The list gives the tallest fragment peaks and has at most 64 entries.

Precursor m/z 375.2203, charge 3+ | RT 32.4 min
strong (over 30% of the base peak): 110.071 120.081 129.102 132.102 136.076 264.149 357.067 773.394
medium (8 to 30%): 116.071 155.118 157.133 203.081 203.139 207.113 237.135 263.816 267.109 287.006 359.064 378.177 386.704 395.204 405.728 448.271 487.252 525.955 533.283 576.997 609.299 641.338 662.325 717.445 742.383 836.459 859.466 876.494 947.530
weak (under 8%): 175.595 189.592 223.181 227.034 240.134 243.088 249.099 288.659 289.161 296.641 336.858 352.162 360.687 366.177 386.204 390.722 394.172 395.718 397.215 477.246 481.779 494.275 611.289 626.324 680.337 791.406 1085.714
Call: KEHVDKAIAL
How sure: 99%
Other possibilities: none close
Modifications: none
Monoisotopic mass: 1122.6397 Da
From protein: Regulator of microtubule dynamics protein 3 (RMDN3, Q96TC7)
Organism: Homo sapiens
Neutral mass: 1122.639 Da
Matched peaks:
  132.102 y1
  203.139 y2
  395.204 b3
  494.275 b4
  609.299 b5
  240.134 b2-H2O
  378.177 b3-NH3
  189.592 b3-NH3^2
  477.246 b4-NH3
  296.641 b5-NH3^2
  360.687 b6-NH3^2
  791.406 b7-NH3
  395.718 b7-H2O^2
  110.071 immonium H

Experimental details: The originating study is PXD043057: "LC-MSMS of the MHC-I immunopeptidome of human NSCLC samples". Biological source: Homo sapiens. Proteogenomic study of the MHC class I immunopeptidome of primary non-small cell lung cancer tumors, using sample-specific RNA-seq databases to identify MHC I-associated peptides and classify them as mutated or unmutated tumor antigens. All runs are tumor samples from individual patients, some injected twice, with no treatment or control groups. Recorded for this sample: material: lung tumor tissue; clinical group: non-small cell lung carcinoma; extract: MHC class I immunoprecipitation (W6/32), eluted peptides. Undigested sample; no protease applied. The instrument was orbitrap.